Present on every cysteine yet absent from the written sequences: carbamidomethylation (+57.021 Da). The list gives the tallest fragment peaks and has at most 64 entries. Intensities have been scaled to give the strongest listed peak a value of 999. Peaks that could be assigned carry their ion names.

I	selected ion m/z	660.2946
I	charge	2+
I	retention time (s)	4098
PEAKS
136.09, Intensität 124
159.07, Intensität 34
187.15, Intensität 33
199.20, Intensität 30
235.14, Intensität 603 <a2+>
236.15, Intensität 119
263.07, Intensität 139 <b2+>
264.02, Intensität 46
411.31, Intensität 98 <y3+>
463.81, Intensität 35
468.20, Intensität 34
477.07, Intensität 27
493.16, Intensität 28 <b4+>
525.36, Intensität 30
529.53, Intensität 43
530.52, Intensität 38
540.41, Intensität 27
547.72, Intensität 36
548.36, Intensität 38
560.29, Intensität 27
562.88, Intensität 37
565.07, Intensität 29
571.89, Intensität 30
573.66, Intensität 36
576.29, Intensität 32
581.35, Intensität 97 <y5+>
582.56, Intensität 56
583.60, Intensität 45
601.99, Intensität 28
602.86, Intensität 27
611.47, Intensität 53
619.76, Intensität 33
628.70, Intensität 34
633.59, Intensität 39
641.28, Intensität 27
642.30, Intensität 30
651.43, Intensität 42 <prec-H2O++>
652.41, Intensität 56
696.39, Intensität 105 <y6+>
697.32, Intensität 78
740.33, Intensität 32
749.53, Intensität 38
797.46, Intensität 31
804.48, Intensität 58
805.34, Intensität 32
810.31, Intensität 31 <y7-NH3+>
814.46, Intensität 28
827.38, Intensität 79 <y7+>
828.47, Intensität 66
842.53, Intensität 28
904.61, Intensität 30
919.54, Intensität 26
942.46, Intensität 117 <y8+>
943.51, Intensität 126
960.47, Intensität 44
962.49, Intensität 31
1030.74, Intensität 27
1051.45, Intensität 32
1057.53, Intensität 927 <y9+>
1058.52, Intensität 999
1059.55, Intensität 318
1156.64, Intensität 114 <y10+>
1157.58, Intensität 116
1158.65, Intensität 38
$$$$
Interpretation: YVDDMDGLYTK - very high, 99%
Modifications: none
Calculated monoisotopic mass: 1318.5751 Da
Bond coverage: 7 of 10
Source protein: Polynucleotide 5'-hydroxyl-kinase NOL9 (NOL9, Q5SY16)
Species: Homo sapiens
Observed mass: 1318.575 Da
Peptide ends: one end was not made by the enzyme
Order taken from the database: G7-L8, Y9-K11

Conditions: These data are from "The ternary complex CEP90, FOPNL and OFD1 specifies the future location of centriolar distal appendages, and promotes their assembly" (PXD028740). The sample was sourced from Homo sapiens. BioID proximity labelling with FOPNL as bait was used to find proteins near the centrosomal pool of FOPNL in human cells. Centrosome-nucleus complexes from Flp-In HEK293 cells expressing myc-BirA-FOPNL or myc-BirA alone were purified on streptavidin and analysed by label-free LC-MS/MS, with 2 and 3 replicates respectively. Digestion of the proteins employed trypsin. Recorded with CID fragmentation (instrument: Orbitrap Fusion). Low-resolution MS/MS; allow 0.5 m/z on fragment masses.